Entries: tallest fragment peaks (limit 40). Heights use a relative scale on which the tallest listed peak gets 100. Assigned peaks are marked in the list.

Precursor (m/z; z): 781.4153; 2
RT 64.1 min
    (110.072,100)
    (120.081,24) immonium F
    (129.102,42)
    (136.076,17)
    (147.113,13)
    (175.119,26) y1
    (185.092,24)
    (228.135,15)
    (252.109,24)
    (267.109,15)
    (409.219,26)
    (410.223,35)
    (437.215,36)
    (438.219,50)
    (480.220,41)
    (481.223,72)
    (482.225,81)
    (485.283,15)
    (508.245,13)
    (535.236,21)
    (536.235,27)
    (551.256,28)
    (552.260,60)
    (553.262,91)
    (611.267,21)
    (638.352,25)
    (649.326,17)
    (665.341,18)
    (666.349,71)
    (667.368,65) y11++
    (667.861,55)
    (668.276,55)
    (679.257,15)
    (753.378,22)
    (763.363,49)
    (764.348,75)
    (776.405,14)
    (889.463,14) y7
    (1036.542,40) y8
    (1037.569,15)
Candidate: LDPSIFESLQKER - fairly high
Molecular formula: C69H112N18O23
Calculated mass: 1560.8148 Da
Precursor error: +0.8 ppm
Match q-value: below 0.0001
Protein match: RuvB-like 1 (RUVBL1, Q9Y265)
Residues: 172-184
Species: Homo sapiens
Neutral mass: 1560.816 Da

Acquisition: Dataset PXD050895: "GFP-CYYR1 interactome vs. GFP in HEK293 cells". Species sampled: Homo sapiens. Conditions of this sample: strain: HEK293; material: cell lysate; extract: GFP-Trap affinity pull-down. Peptides were produced with trypsin as the protease. Instrument: Q Exactive HF-X; fragmentation: HCD.